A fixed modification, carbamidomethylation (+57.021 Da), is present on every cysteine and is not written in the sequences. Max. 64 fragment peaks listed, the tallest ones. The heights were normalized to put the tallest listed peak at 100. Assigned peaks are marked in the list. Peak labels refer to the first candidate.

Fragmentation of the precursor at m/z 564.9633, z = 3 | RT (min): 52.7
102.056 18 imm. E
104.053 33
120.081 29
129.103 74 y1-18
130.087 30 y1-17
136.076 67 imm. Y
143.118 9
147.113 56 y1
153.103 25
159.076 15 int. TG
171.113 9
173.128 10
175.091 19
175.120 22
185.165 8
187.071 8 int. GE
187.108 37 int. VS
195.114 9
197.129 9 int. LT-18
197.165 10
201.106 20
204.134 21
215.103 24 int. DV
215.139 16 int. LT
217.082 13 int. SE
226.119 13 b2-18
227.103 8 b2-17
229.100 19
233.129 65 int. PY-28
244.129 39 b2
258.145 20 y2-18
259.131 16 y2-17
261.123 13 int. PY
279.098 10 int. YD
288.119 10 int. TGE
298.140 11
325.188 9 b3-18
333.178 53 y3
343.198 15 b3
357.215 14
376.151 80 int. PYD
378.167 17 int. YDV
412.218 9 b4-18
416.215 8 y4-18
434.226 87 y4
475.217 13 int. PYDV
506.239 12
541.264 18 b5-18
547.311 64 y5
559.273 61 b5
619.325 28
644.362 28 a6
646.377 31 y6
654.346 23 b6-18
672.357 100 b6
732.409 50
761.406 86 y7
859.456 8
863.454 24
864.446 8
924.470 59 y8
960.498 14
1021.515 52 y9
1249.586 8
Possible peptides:
#1 KDVSELPYDVLTGEK [99%]
Modified residues: none | Chemical formula: C75H121N17O27 | Precursor error: +3.7 ppm | From protein: Diaminopropionate ammonia-lyase (HMPREF9195_01607, A0AA87TG86) | Position in protein: 93-107 | Precursor neutral mass: 1691.868 Da | Residues whose order the peaks leave open: K1-D2, S4-E5, G13-E14
Likely also present: VAPMLIEMAR (2+, m/z 565.81): b2 171.113, y1 175.120, y4 506.239, y5 619.325, y6 732.409, y7 863.454, y8 960.498

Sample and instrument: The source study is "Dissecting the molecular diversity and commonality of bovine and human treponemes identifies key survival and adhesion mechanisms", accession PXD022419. Recorded for this sample: material: cell pellet. The protease here was trypsin. For these measurements the instrument was Q Exactive.